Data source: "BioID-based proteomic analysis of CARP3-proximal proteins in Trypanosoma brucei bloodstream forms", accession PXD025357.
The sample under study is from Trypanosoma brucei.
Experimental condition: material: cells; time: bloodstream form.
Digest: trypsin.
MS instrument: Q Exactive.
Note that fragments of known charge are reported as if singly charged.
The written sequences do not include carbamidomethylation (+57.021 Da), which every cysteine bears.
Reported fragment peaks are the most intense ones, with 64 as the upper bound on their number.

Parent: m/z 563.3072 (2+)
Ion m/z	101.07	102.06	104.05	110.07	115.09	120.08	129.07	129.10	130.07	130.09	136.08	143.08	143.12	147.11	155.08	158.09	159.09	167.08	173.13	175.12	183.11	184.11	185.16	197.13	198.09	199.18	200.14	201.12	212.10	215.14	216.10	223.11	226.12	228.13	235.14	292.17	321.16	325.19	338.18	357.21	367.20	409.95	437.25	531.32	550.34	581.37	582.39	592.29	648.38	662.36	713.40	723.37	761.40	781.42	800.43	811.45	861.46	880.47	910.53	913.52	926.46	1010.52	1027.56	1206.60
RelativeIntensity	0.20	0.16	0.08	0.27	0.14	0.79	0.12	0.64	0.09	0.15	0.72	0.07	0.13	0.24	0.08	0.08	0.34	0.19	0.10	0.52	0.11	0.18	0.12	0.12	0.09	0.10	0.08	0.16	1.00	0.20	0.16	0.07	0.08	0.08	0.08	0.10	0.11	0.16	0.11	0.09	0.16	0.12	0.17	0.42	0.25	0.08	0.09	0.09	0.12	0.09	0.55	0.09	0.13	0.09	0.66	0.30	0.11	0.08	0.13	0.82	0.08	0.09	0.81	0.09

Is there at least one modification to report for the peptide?
No modification to report.

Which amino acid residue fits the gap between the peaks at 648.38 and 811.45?
Delta = 163.07; match: tyrosine (Y) (residue mass 163.06).

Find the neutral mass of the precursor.
Multiplying (m/z − 1.00728) by 2 gives a neutral mass of 1124.600 Da.

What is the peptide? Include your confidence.
NTVYFNLVR, probability 99%

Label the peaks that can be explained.
120.08 is immonium F; 136.08 is immonium Y; 158.09 is y1-17; 175.12 is y1; 198.09 is b2-18; 216.10 is b2; 648.38 is y5; 811.45 is y6

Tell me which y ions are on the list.
y1, y5 and y6.

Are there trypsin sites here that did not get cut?
Missed cleavages: none.

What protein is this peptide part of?
Uncharacterized protein (Tb04.26G5.240, Q585K2), residues 56 to 64.

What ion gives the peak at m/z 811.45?
The peak at m/z 811.45 belongs to y6, i.e. the last 6 residues (YFNLVR), charge 1+.